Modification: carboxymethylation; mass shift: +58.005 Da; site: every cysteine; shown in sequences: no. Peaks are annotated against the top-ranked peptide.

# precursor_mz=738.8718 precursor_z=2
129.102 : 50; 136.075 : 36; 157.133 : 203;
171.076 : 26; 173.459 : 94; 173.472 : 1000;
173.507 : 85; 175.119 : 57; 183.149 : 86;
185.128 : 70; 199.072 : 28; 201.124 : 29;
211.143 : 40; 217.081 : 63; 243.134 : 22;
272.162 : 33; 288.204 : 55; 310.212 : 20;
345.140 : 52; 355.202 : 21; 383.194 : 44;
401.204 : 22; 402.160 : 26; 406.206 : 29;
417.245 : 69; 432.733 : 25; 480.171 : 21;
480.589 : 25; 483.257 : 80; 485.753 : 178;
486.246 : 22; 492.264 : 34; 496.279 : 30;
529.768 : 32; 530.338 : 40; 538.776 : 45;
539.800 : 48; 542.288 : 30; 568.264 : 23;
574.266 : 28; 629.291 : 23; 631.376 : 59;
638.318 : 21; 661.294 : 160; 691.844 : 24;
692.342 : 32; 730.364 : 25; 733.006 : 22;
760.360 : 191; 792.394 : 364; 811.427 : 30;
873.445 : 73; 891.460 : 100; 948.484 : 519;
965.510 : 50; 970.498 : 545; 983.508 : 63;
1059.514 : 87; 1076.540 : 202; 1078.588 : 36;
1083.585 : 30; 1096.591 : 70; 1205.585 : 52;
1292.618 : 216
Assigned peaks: y(1) +R = 175.12; y(2) +I = 288.20; y(3) +E = 417.25; y(4) +L = 530.34; y(5) +T = 631.38; y(6) +C = 792.39; y(7) +V = 891.46; y(8) +G = 948.48; y(9) +Q = 1076.54; y(9)^2 = 538.78; y(10) +E = 1205.59; y(11) +S = 1292.62; b(2) +AI = 185.13; b(3) +S = 272.16; b(4) +E = 401.20; y(7)-H2O = 873.45; y(9)-NH3 = 1059.51; y(9)-H2O^2 = 529.77; b(4)-H2O = 383.19; b(6)-H2O = 568.26; a(2) = 157.13; p-NH3^2 = 730.36; int. SE-H2O = 199.07; int. IS = 201.12; int. SE = 217.08; int. LE = 243.13; int. SEQ = 345.14; int. SEQG = 402.16
Possible identities: {"AISEQGVCTLEIR": 0.99}
Chemical formula: C61H105N17O23S
Cleavages seen: 11 of 12
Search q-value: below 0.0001
Neutral mass: 1475.729 Da

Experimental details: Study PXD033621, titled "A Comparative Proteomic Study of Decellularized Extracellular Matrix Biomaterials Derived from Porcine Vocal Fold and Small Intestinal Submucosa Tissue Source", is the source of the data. In terms of species, the sample is from Sus scrofa. The proteins were cleaved with trypsin. Data were collected on Orbitrap Fusion.